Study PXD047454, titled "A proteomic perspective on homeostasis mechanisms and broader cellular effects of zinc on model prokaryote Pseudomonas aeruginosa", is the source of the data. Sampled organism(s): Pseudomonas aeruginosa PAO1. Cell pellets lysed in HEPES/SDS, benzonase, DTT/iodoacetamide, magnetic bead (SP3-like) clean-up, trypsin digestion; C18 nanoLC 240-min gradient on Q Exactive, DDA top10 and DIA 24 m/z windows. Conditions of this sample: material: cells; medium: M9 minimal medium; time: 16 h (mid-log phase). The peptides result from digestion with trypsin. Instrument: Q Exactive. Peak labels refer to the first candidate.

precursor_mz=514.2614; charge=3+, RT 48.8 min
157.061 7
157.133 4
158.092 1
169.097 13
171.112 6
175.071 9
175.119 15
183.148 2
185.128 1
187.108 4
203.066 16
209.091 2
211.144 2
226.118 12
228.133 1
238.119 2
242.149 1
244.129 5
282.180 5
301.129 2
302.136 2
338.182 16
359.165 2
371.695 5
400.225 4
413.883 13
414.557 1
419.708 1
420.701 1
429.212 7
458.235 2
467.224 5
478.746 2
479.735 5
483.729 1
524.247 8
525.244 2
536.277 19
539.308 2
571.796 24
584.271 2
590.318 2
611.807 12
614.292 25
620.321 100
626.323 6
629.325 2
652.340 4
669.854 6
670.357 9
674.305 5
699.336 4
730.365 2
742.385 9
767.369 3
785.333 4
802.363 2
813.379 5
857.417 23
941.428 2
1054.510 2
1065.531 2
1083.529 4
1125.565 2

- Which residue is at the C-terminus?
  Arginine, R.

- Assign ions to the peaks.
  {"157.133": "internal-AL-CO", "158.092": "y1-NH3", "169.097": "internal-PA", "175.071": "a2", "175.119": "y1", "185.128": "internal-AL", "203.066": "b2", "226.118": "internal-PQ", "242.149": "internal-LQ", "282.180": "internal-PAL", "302.136": "b3", "413.883": "y10^3", "479.735": "y7^2", "536.277": "y8^2", "539.308": "y4-NH3", "571.796": "y9^2", "611.807": "y10-NH3^2", "620.321": "y10^2", "669.854": "y11^2", "670.357": "y11^2 isotope", "699.336": "y5-NH3", "813.379": "y6-NH3", "941.428": "y7-NH3", "1125.565": "y9-NH3"}

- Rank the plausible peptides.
  SDVPALQNC(cam)PQRR (0.99)
Likely interfering peptide: AVDKFEYR, 2+, precursor 514.26. Ions: b2 171.112, y2 338.182, y3 467.224, y4 614.292, y5 742.385, y6 857.417